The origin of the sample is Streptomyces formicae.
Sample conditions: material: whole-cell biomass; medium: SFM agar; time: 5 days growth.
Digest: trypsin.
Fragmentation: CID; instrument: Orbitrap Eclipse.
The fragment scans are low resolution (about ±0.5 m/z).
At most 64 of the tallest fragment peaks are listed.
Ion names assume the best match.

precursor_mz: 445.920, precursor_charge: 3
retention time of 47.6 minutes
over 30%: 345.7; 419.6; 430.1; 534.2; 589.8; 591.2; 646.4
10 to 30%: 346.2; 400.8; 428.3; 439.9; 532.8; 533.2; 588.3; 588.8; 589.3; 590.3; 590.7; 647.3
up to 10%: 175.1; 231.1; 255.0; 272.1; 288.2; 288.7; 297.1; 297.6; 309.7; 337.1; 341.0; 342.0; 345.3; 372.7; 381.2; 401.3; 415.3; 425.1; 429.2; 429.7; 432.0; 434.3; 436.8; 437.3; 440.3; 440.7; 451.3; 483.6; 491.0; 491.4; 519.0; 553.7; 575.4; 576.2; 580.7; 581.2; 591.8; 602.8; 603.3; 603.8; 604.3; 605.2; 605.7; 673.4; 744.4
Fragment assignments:
mz,ion
175.1,y1 +R
272.1,y2 +P
428.3,y4 +GV
646.4,y6 +AF
345.7,b3 2+ +(tmtpro)-RND
532.8,b7 2+
575.4,y5 or b2
439.9,precursor-H2O 3+
429.2,y4 M+1
647.3,y6 M+1
Match: (tmtpro)-RNDAFGVPR
Assignment confidence: confident, 99%
Modifications: a TMTpro tag on the N-terminus
Formula: C52[13C]7H95N17[15N]2O16
Matched intensity: 29%
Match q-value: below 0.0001
From protein: ABC transporter (Iron.B12.siderophore.hemin), periplasmic substrate-binding component (KY5_0613c, A0A291Q1L7)
Location: 120-128
Species: Streptomyces formicae
Observed mass: 1334.738 Da